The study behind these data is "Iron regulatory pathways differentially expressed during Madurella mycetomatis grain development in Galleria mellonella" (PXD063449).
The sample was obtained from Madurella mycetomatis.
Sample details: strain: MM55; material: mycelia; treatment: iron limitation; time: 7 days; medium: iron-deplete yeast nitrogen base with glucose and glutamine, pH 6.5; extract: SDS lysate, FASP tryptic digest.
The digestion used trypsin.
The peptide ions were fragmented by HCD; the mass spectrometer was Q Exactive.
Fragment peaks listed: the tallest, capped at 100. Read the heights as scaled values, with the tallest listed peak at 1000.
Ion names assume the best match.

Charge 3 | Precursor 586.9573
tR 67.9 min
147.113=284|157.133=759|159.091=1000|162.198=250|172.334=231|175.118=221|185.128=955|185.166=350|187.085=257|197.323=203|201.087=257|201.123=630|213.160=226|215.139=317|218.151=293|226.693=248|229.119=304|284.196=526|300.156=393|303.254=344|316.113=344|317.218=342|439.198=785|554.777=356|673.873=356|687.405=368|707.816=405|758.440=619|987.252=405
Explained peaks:
| m/z | ion |
|---|---|
| 147.11 | y1+ |
| 157.13 | a2+ |
| 159.09 | imm W |
| 185.13 | b2+ |
| 185.17 | LV-CO internal |
| 201.09 | EA internal |
| 201.12 | y2-NH3+ |
| 213.16 | LV internal |
| 218.15 | y2+ |
| 229.12 | LD internal |
| 284.20 | LVA internal |
| 300.16 | b3+ |
| 316.11 | DEA internal |
| 317.22 | y3+ |
| 687.41 | y7+ |
| 758.44 | y8+ |
Ranking:
1. ALDDEAEAWAAEGLVAK | fairly high, 90%
Mass error: +1.6 ppm | Matched intensity: 64% | Bonds covered: 7 of 16 | Protein: Ubiquitin-conjugating enzyme E2 Z (MMYC01_200515, A0A175WJA6) | Organism: Madurella mycetomatis | Observed mass: 1757.850 Da | Order taken from the database: A1-L2, D4-W9, A11-L14